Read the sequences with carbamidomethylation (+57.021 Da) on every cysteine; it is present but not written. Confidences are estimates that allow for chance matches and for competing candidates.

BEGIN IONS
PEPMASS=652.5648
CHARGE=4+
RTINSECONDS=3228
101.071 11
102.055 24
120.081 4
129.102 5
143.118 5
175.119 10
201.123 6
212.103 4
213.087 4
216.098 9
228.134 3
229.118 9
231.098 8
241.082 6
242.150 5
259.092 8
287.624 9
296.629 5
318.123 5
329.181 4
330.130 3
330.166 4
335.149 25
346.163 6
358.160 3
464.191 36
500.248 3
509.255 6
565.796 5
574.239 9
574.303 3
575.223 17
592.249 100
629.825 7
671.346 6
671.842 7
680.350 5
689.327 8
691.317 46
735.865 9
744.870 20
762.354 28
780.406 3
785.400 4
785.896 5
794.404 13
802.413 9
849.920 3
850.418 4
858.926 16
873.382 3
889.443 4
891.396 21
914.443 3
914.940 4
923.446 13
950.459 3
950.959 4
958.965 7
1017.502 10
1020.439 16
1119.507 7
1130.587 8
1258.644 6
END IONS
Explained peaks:
175.119,y_1
335.149,y_2
464.191,y_3
592.249,y_4
296.629,y_4(2+)
691.317,y_5
346.163,y_5(2+)
762.354,y_6
891.396,y_7
1020.439,y_8
1119.507,y_9
129.102,b_2(2+)
574.303,b_5
689.327,b_6
802.413,b_7
889.443,b_8
1017.502,b_9
509.255,b_9(2+)
1130.587,b_10
565.796,b_10(2+)
1258.644,b_11
629.825,b_11(2+)
680.350,b_12(2+)
744.870,b_13(2+)
794.404,b_14(2+)
858.926,b_15(2+)
923.446,b_16(2+)
958.965,b_17(2+)
318.123,y_2-17
574.239,y_4-18
575.223,y_4-17
287.624,y_4-18(2+)
873.382,y_7-18
950.959,y_16-18(2+)
500.248,b_9-18(2+)
671.346,b_12-18(2+)
671.842,b_12-17(2+)
735.865,b_13-18(2+)
785.896,b_14-17(2+)
849.920,b_15-18(2+)
850.418,b_15-17(2+)
914.443,b_16-18(2+)
914.940,b_16-17(2+)
950.459,b_17-17(2+)
201.123,LS internal
213.087,TE-18 internal
216.098,SQ internal
228.134,VQ internal
229.118,DL internal
231.098,TE internal
241.082,EE-18 internal
242.150,QL internal
259.092,EE internal
329.181,LSQ internal
330.130,EEA internal
330.166,TEV internal
358.160,EVE internal
101.071,Q immonium
102.055,E immonium
Best candidate: KKMDADLSQLQTEVEEAVQECR (99%)
Mods: only the fixed ones
Chemical formula: C106H179N31O41S2
Cleavages seen: 18 of 21
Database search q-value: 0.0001
Protein match: Myosin-7 (MYH7, P12883)
Position in protein: 1728-1749
Measured neutral mass: 2606.230 Da
Order not shown by the fragments: M3-A5

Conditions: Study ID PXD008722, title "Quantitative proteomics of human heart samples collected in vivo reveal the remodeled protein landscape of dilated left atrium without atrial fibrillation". The material is from Homo sapiens. Experimental condition: material: right atrium biopsy; clinical group: mitral valve regurgitation; fraction: 3. enzyme=trypsin. Instrument = Q Exactive; fragmentation = HCD.